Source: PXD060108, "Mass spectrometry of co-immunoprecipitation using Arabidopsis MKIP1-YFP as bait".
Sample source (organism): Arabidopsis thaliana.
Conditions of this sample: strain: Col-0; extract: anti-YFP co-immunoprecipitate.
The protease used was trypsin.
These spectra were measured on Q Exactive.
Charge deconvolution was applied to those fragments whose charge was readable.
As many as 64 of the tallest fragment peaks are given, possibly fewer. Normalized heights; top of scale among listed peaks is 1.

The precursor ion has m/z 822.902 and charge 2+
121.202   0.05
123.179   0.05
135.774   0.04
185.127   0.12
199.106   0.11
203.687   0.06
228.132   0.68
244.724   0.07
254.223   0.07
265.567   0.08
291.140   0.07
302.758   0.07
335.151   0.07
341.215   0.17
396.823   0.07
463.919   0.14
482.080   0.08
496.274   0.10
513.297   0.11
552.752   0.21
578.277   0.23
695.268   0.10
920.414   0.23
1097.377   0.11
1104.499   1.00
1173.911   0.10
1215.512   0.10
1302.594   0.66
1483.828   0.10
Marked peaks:
y_8 920.414
y_10 +PS 1104.499
y_10(2+) 552.752
y_12 +PT 1302.594
b_2 +LA 185.127
int PT 199.106
Leading candidate: LASAPTPSPFQSNDGR (90%)
Modified residues: none
Intensity explained: 46%
Stretches of unproven order: L1-A2, S3-A4, P5-T6, P7-S8, P9-R16